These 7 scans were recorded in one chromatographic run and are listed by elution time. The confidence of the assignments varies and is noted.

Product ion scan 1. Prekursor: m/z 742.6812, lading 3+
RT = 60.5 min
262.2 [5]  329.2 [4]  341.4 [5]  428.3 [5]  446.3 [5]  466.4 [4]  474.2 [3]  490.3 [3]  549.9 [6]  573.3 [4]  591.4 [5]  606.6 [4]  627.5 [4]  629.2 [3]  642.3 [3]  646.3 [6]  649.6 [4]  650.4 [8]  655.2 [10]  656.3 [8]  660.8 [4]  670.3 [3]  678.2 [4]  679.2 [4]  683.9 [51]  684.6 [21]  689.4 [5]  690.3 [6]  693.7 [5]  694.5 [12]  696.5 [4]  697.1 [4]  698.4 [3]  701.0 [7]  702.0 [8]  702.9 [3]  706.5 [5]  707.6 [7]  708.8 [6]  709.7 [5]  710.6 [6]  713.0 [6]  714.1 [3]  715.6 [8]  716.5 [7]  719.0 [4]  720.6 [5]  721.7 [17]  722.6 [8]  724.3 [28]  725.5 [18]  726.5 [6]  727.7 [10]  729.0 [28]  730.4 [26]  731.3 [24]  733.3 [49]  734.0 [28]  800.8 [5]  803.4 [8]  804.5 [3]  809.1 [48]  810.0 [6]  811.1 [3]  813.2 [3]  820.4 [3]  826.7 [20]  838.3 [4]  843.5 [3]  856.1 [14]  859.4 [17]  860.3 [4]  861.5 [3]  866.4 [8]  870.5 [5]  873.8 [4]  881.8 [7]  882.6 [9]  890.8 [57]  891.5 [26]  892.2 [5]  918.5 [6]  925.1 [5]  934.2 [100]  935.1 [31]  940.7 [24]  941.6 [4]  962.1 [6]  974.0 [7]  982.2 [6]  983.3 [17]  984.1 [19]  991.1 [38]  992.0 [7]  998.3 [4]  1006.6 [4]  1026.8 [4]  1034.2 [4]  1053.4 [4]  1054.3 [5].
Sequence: TGTVSYC(cam)GTSLN(deam)C(cam)QHIAVTR (low, 50%) or TGTVSYC(cam)GTSLNC(cam)Q(deam)HIAVTR (very low, 25%)
The site of the modification is ambiguous.
Interpreted peaks for the leading candidate: y16++ = 934.2, b16++ or y15++ = 890.8, y14++ = 809.1, y17++ = 984.1, y6+ = 696.5

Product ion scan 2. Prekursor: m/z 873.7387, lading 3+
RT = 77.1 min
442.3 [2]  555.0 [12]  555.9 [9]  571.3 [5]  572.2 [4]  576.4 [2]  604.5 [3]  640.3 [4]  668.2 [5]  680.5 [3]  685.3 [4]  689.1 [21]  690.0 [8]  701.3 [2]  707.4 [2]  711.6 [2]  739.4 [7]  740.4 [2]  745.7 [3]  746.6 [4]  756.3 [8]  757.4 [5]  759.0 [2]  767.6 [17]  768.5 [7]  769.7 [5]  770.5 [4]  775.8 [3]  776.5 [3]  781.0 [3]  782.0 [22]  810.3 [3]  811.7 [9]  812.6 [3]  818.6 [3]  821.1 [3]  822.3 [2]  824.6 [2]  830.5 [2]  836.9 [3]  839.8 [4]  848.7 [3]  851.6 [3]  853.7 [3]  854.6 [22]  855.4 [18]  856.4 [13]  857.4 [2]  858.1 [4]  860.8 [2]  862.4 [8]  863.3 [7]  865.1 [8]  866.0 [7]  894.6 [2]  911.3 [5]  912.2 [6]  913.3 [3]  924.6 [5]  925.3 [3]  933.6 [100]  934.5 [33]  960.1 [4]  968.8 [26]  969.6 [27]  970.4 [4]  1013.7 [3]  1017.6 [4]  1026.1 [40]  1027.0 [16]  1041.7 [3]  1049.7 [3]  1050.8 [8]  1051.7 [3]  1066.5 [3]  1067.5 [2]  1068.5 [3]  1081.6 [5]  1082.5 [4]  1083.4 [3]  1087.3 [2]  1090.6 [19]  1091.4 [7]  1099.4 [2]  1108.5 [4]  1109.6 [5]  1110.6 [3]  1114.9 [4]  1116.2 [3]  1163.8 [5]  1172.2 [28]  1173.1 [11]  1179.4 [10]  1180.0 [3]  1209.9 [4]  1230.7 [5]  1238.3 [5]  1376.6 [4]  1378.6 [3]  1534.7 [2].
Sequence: MMEEYNISSPQ(deam)TVPATGPHGMVNK (low, 55%) or MMEEYN(deam)ISSPQTVPATGPHGMVNK (very low, 20%) or MMEEYNISSPQTVPATGPHGMVNK as its M+1 isotope (very low, 10%)
Interpreted peaks for the leading candidate: y19++ = 968.8, y11-H2O+ = 1090.6, y11++ = 555.0, y22++ = 1179.4, y16++ = 811.7, y11-H2O+ isotope = 1091.4, y11+ = 1108.5, y6+ = 685.3, y15+ = 1534.7

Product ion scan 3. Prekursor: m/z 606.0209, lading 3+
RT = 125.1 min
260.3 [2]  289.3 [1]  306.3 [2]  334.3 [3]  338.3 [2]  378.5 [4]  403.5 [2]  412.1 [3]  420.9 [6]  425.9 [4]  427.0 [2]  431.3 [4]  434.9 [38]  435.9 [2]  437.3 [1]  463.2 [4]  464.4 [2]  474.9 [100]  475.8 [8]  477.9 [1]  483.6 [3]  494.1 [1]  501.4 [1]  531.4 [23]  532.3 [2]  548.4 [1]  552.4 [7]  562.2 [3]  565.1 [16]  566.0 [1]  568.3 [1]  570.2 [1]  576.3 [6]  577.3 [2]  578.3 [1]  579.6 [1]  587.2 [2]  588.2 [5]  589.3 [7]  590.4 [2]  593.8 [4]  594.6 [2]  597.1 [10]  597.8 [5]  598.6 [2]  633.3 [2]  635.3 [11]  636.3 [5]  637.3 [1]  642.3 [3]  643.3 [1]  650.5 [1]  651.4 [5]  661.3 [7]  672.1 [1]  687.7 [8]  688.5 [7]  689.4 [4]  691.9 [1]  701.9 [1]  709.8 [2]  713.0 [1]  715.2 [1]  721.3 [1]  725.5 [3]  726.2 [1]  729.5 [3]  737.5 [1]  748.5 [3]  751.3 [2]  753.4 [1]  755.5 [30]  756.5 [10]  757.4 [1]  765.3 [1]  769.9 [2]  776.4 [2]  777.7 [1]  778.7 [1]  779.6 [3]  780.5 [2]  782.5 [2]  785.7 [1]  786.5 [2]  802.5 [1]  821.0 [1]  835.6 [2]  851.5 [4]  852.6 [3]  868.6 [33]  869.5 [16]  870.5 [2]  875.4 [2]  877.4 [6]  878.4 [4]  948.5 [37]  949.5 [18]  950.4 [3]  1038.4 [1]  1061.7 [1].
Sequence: (cam)-IKETLILPYVDVDLK (low, 60%) or IK(cam)ETLILPYVDVDLK (very low, 5%) or IKE(cam)TLILPYVDVDLK (very low, 5%)
The site of the modification is ambiguous.
Interpreted peaks for the leading candidate: y8++ = 474.9, b7++ = 434.9, y8+ = 948.5, b7+ = 868.6, b6+ = 755.5, y9++ = 531.4, y8+ isotope = 949.5, b7+ isotope = 869.5, b9++ = 565.1, y11-H2O++ = 635.3, b6+ isotope = 756.5, y6+ = 688.5, y5+ = 589.3, y6+ isotope = 689.4, y7+ = 851.5, b5+ = 642.3, y5+ isotope = 590.4, y2+ = 260.3, b5+ isotope = 643.3

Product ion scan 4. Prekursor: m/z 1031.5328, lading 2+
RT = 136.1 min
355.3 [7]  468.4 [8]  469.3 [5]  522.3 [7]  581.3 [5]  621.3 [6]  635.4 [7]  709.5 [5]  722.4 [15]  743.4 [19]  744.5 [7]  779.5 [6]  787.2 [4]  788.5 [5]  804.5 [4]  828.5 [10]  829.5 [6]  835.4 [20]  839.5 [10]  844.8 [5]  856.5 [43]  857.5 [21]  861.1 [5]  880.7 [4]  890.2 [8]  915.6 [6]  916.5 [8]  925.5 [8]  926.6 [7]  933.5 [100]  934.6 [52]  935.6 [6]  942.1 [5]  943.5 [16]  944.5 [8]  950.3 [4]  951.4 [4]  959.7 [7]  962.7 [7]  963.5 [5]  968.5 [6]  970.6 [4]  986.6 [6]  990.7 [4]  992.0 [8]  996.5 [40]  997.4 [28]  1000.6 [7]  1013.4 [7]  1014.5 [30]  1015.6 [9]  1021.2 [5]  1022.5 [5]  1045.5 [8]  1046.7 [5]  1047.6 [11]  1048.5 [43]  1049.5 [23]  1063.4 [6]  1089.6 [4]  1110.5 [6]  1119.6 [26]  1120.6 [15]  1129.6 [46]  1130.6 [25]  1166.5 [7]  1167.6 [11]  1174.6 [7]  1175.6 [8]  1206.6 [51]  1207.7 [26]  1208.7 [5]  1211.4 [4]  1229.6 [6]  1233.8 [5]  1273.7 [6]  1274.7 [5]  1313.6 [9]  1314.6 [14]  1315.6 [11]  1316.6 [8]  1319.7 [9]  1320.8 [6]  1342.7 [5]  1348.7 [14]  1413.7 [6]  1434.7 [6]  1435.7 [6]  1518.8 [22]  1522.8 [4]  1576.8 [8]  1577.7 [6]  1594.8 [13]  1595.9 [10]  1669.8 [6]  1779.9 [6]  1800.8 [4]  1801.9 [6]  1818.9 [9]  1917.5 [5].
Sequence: (cam)-LLAIC(cam)DISADPGGSIEFVK (medium, 70%)
Interpreted peaks: y9+ = 933.5, y9+ isotope = 934.6, y12+ = 1206.6, b10+ = 1129.6, b7+ = 856.5, y10+ = 1048.5, b9-H2O+ = 996.5, b9+ = 1014.5, b9-H2O+ isotope = 997.4, y11+ = 1119.6, y12+ isotope = 1207.7, b10+ isotope = 1130.6, y10+ isotope = 1049.5, b7+ isotope = 857.5, b6+ = 743.4, b8+ = 943.5, y6+ = 722.4, y11+ isotope = 1120.6, y15+ = 1594.8, a7+ = 828.5, b7-NH3+ = 839.5, y15+ isotope = 1595.9, b9+ isotope = 1015.6, y13+ = 1319.7, b8+ isotope = 944.5, y15-H2O+ = 1576.8, b4+ = 468.4, b8-H2O+ = 925.5, y9-NH3+ = 916.5, y4+ = 522.3, b3+ = 355.3, b6+ isotope = 744.5, y5+ = 635.4, b16+ = 1669.8, y7+ = 779.5, y13+ isotope = 1320.8, y14+ = 1434.7, a9+ = 986.6, b15-H2O+ = 1522.8

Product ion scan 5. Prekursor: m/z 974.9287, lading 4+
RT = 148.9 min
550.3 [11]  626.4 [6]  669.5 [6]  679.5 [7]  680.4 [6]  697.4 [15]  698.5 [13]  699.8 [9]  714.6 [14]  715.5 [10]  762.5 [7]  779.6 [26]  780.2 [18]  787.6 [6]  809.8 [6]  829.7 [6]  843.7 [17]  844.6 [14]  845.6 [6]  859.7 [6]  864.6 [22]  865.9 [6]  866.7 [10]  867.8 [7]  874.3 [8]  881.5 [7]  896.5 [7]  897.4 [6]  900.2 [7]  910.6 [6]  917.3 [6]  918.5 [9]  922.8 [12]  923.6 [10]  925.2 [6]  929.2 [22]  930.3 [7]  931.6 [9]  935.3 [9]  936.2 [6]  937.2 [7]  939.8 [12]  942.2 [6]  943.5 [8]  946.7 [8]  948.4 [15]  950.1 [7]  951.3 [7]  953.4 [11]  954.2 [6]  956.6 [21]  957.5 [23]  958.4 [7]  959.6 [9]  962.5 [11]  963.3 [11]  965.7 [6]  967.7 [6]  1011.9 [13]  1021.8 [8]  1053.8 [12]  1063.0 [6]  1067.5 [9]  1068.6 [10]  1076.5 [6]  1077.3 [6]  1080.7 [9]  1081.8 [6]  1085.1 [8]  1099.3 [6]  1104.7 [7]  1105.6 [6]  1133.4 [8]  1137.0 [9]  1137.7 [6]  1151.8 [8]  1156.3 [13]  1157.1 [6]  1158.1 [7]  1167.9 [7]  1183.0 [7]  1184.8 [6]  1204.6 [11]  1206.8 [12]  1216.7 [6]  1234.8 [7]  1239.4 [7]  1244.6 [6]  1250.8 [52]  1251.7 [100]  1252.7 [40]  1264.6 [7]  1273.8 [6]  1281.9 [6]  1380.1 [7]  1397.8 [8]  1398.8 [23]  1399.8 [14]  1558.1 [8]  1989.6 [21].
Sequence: HNPTEEMQEFQENLEGETEGESVNGPNEMTFTLK as its M+1 isotope (fairly high, 85%)
Modifications: none
Residues whose order the peaks leave open: H1-L14, E17-E19, G20-S22, P26-L33
Interpreted peaks: y11+ = 1251.7, b33+++ = 1250.8, y11+ isotope = 1252.7, b16++ = 957.5, b14++ = 864.6, b15++ = 929.2, y9+ = 1080.7, y17-H2O++ = 918.5, b19++ = 1137.0, y20++ = 1085.1, b24++ = 1380.1, b22++ = 1273.8, y11++ = 626.4, y9+ isotope = 1081.8

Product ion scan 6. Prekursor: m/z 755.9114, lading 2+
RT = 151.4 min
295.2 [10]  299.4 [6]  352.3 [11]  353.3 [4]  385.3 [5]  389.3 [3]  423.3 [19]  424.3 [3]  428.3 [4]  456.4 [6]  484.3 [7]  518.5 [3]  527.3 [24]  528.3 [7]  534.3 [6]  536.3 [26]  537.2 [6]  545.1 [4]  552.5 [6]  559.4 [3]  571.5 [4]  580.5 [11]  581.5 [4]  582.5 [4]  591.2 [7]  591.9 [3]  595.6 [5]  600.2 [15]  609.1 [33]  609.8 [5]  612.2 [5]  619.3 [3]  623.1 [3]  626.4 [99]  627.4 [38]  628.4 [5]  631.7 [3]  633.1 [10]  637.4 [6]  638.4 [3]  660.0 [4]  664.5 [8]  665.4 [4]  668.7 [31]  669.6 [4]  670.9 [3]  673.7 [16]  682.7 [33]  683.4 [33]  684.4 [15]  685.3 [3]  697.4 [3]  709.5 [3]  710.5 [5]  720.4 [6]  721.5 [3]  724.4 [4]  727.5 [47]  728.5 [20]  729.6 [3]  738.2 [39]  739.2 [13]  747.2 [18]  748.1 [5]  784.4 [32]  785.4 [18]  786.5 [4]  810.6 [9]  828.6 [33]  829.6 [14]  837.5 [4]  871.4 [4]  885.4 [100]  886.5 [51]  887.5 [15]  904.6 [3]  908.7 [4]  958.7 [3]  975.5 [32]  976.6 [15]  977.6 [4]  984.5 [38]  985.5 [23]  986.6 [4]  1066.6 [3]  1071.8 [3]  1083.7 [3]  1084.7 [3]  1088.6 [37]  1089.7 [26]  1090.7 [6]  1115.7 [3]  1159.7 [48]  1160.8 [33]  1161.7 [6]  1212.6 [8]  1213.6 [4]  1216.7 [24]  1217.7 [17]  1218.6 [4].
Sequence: (cam)-LKEVVTTFLAGFE (fairly high, 90%)
Modifications: carbamidomethylation on the N-terminus
Residues whose order the peaks leave open: L1-K2
Interpreted peaks: y8+ = 885.4, b5+ = 626.4, y8+ isotope = 886.5, b10+ = 1159.7, b6+ = 727.5, y9+ = 984.5, b5+ isotope = 627.4, b9+ = 1088.6, b12++ = 682.7, b10+ isotope = 1160.8, b7+ = 828.6, b11++ = 609.1, y6+ = 683.4, y7+ = 784.4, b8+ = 975.5, y5+ = 536.3, b9+ isotope = 1089.7, b4+ = 527.3, b11+ = 1216.7, y9+ isotope = 985.5, b6+ isotope = 728.5, y4+ = 423.3, precursor-H2O++ = 747.2, y7+ isotope = 785.4, b11+ isotope = 1217.7, b8+ isotope = 976.6, y6+ isotope = 684.4, b7+ isotope = 829.6, b10++ = 580.5, y3+ = 352.3, y2+ = 295.2, b7-H2O+ = 810.6, y11+ = 1212.6, b4+ isotope = 528.3, b2+ = 299.4, y5+ isotope = 537.2, b6-NH3+ = 710.5, y11+ isotope = 1213.6, b3+ = 428.3, y3+ isotope = 353.3, b6-H2O+ = 709.5, y4+ isotope = 424.3

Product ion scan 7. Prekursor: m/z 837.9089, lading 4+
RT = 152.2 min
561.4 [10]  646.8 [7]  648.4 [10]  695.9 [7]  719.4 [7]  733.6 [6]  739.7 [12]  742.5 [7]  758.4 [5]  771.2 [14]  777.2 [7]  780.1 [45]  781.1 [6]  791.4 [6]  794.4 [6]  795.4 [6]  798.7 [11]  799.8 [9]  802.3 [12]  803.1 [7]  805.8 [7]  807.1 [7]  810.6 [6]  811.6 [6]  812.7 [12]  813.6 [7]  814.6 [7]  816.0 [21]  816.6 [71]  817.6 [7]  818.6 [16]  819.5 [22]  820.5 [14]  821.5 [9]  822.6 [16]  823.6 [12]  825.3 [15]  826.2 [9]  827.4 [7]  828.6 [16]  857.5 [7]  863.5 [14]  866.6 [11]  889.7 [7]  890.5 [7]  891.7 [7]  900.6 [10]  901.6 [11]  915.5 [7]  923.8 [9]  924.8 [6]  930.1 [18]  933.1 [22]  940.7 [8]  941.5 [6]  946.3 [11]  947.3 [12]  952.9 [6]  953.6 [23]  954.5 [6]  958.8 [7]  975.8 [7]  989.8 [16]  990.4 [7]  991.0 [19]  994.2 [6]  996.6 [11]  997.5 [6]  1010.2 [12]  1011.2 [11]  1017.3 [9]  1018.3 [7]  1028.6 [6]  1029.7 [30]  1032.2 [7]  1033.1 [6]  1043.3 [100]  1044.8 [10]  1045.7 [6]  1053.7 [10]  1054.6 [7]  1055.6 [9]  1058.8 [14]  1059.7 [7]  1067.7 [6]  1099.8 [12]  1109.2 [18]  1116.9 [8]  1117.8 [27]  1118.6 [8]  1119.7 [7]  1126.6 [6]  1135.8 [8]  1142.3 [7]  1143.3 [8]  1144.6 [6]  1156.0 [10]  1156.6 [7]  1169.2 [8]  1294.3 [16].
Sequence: MSELNALSSDPQSQHVFDVDSLEGLSSIVSR as its M+1 isotope (fairly high, 95%)
Modifications: none
Residues whose order the peaks leave open: M1-S9, D10-V19, D20-L22, E23-R31
Interpreted peaks: b19++ = 1043.3, b9+ = 933.1, y9+ = 947.3

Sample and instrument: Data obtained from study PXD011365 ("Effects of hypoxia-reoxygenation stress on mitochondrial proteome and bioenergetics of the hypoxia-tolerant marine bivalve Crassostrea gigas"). Material from Magallana gigas was analysed. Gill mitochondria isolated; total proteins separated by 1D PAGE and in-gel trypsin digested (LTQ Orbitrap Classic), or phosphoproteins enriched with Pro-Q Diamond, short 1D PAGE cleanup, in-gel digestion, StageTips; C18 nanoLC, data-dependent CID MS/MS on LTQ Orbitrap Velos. The sample: material: gill mitochondria; extract: phosphoprotein-enriched mitochondrial proteins. Digestion: trypsin. Fragmented using CID. MS2 resolution: low (0.5 m/z tolerance).